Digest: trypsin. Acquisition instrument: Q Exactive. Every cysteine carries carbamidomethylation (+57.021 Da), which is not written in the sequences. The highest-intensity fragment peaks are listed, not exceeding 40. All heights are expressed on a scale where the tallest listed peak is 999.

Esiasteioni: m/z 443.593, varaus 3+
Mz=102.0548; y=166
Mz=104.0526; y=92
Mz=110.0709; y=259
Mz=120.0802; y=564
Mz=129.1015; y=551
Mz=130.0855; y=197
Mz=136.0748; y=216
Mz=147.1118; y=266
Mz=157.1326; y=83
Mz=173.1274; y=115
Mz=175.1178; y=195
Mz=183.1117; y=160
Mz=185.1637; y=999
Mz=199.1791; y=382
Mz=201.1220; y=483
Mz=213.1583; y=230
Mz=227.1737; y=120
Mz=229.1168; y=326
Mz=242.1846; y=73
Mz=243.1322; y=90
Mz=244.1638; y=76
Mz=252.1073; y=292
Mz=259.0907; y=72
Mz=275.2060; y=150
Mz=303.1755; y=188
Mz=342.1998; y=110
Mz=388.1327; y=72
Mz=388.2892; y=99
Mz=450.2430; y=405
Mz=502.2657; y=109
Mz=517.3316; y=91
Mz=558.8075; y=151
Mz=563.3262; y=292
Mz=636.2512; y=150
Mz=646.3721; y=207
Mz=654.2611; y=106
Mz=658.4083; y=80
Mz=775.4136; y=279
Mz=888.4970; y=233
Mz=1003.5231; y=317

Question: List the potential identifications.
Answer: VILDLEEELKK - firm

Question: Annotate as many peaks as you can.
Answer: 185.1637: a2 | 129.1015: y1-H2O | 1003.5231: y8 | 775.4136: y6 | 147.1118: y1 | 888.4970: y7 | 213.1583: b2 | 646.3721: y5 | 130.0855: y1-NH3 | 102.0548: imm E | 558.8075: y9^2 | 275.2060: y2 | 342.1998: internal-ILD | 502.2657: y8^2 | 388.2892: y3 | 517.3316: y4 | 388.1327: internal-EEE
Probable second peptide in the scan: HNPSMSILFAGR (3+, m/z 443.90): 175.1178: y1 | 252.1073: b2 | 303.1755: y3 | 450.2430: y4 | 563.3262: y5 | 654.2611: b6